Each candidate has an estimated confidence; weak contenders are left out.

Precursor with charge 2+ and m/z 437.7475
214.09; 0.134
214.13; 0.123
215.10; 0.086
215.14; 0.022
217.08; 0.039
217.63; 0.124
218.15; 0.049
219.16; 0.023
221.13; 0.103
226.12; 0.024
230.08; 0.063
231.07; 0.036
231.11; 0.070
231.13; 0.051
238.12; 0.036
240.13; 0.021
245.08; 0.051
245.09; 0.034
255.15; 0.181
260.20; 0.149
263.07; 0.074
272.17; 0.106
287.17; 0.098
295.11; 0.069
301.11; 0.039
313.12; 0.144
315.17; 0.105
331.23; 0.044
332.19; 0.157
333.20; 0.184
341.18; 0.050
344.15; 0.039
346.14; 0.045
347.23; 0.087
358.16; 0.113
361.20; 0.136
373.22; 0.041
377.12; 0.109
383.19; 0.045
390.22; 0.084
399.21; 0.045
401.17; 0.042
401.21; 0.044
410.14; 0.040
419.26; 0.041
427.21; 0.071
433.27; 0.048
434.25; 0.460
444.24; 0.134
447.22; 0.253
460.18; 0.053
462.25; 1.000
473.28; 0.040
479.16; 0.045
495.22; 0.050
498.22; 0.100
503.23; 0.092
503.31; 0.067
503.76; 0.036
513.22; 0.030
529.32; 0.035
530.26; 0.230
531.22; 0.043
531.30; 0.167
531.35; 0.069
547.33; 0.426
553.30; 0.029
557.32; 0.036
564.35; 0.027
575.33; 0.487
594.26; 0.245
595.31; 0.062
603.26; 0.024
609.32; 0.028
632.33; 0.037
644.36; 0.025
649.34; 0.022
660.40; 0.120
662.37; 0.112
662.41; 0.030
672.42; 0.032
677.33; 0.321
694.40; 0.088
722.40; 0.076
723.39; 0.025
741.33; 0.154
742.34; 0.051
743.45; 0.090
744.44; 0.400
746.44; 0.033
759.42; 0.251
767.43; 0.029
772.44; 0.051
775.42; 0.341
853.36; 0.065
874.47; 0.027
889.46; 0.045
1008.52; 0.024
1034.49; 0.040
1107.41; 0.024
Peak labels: b2 = 215.10; y2 = 260.20; y3 = 331.23; b3 = 344.15; y5 = 531.35; y6 = 660.40; y7 = 775.42
ID: VDELSALK (confidence 90%)
Molecular formula: C38H67N9O14
Calculated mass: 873.4807 Da
Share of listed intensity explained: 8%
Cleavages seen: 5 of 7
Organism: Saccharomyces cerevisiae
Precursor neutral mass: 873.480 Da

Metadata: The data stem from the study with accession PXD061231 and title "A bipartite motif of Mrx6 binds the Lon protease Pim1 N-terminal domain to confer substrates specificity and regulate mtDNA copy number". Taxon: Saccharomyces cerevisiae. Experimental condition: material: mitochondria. The digesting enzyme was trypsin. Mass spectrometer: impact II. Charge deconvolution was applied to those fragments whose charge was readable.